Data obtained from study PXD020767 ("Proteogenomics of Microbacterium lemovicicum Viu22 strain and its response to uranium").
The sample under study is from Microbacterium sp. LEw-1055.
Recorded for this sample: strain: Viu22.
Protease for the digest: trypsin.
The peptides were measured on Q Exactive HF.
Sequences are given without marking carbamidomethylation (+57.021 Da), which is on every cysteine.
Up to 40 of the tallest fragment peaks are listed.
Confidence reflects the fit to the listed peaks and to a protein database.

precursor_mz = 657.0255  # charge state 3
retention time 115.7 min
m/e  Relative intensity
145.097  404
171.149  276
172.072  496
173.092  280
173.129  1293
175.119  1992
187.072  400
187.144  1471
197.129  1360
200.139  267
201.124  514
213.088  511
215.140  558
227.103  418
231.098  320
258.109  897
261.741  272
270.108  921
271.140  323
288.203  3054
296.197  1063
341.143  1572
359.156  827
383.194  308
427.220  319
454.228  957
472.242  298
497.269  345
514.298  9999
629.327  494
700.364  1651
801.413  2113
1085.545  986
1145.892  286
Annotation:
  175.12 y1 +R
  288.20 y2 +L
  514.30 y4 +PE
  629.33 y5 +D
  700.36 y6 +A
  801.41 y7 +T
  258.11 b3 +AGE
  359.16 b4 +T
  472.24 b5 +I
  497.27 y4-NH3
  341.14 b4-H2O
  454.23 b5-H2O
  145.10 TA-CO internal
  172.07 GN internal
  173.09 TA internal
  173.13 TV-CO internal
  187.07 GE internal
  187.14 TI-CO internal
  197.13 TI-H2O internal
  201.12 TV internal
  213.09 DP internal
  215.14 TI internal
  227.10 PE internal
  231.10 ET internal
  271.14 VGN internal
Possible identities:
#1 AGETIITVVGNLTADPELR - 0.99
PTMs: none
Calculated monoisotopic mass: 1968.0528 Da
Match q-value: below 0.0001